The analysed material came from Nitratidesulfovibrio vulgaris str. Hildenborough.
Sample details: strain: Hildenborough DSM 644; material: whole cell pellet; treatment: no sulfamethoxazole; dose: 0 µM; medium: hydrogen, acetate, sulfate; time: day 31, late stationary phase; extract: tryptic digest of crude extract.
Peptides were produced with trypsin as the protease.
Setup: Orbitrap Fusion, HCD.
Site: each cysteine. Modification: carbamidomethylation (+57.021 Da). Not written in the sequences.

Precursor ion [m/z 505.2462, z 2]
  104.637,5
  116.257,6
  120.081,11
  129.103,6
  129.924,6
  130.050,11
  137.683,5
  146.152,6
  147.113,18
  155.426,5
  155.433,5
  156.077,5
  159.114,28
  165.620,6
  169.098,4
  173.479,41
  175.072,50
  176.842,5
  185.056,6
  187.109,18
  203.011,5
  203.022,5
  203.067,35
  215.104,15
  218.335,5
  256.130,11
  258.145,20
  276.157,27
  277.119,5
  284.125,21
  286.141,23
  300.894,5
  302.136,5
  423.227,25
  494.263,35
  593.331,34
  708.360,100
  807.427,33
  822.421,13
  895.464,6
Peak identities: 147.113 [y1], 276.157 [y2], 423.227 [y3], 494.263 [y4], 593.331 [y5], 708.360 [y6], 807.427 [y7], 203.067 [b2], 302.136 [b3], 129.103 [y1-H2O], 258.145 [y2-H2O], 185.056 [b2-H2O], 284.125 [b3-H2O], 175.072 [a2], 159.114 [int. SV-CO], 169.098 [int. SV-H2O], 187.109 [int. SV], 215.104 [int. VD], 277.119 [int. FE], 286.141 [int. DVA], 120.081 [imm(F)]
Best hit: DSVDVAFEK
How sure: 99%
Lower-ranked matches: n/a
Modified residues: none | Share of listed intensity explained: 77% | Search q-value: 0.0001 | Organism: Nitratidesulfovibrio vulgaris | Neutral mass: 1008.478 Da